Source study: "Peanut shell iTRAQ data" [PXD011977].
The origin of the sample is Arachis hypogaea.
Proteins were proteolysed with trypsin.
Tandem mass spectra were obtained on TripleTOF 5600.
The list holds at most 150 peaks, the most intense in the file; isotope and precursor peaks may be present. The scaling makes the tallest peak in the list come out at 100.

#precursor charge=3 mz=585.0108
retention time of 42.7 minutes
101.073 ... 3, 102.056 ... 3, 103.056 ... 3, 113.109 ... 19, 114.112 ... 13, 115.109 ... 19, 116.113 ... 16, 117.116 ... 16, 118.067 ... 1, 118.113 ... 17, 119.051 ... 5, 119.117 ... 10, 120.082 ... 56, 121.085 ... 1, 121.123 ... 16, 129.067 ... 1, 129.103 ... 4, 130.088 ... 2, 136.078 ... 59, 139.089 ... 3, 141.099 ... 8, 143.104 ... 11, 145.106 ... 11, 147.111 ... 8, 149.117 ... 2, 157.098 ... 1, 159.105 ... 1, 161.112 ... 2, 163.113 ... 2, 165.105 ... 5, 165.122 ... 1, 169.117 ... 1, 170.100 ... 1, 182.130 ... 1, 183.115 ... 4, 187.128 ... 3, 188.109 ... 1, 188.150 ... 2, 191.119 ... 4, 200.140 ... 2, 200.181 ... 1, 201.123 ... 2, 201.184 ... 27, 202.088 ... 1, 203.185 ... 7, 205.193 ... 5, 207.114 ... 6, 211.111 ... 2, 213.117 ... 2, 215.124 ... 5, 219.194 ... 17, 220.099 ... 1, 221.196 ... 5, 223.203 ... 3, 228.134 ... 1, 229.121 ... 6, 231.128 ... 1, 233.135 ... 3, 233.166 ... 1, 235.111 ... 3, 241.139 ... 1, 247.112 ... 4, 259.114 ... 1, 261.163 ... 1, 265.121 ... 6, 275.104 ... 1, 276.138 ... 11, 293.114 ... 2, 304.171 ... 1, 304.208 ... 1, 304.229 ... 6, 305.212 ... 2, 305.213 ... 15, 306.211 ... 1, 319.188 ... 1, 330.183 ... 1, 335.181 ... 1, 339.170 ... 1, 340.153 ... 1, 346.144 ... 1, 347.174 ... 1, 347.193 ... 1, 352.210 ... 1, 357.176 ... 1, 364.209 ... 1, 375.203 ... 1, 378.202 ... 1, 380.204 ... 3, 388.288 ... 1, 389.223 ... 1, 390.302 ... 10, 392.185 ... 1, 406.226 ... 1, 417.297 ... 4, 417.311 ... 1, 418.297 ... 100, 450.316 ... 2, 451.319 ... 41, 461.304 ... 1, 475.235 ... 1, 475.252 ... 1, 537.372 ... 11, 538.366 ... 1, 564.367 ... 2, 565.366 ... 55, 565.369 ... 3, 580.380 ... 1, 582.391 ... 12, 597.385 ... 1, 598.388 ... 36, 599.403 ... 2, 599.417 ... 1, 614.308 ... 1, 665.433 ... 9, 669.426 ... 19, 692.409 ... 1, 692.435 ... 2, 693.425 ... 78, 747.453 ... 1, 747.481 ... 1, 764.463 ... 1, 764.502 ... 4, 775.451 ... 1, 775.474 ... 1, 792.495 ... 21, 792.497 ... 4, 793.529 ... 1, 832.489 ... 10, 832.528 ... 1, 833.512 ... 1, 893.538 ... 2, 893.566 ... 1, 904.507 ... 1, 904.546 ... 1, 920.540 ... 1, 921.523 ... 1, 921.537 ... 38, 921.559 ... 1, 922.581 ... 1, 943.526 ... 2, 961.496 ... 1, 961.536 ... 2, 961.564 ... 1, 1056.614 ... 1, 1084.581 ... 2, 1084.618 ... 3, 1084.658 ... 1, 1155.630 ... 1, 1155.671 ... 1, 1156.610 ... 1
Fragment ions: 451.32 y1, 598.39 y2, 669.43 y3, 832.49 y4, 961.54 y5, 418.30 b1, 565.37 b2, 693.43 b3, 792.50 b4, 921.54 b5, 1155.63 b7, 580.38 y2-H2O, 943.53 y5-H2O, 775.47 b4-NH3, 904.51 b5-NH3, 390.30 a1, 537.37 a2, 665.43 a3, 764.50 a4, 893.54 a5, 200.14 internal-QV-CO, 201.12 internal-VE-CO, 228.13 internal-QV, 229.12 internal-VE, 265.12 internal-EY-CO, 275.10 internal-EY-H2O, 293.11 internal-EY, 339.17 internal-QVE-H2O, 357.18 internal-QVE, 375.20 internal-FQV, 392.19 internal-VEY, 101.07 imm. Q, 102.06 imm. E, 136.08 imm. Y, 305.21 intact tag, 113.11 reporter, 114.11 reporter, 115.11 reporter, 116.11 reporter, 117.12 reporter, 118.11 reporter, 119.12 reporter
Best hit: (itraq8)-LFQVEYAFK(itraq8) - 99%
Modifications: an iTRAQ 8-plex tag on the N-terminus and an iTRAQ 8-plex tag on K9
Theoretical neutral mass: 1752.0072 Da
Bonds covered: 8 of 8
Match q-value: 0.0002
Protein match: Proteasome subunit alpha type (Ahy_A01g004655, A0A445ANY1)
Position in protein: 22-30
Taxon: Arachis hypogaea
Measured neutral mass: 1752.011 Da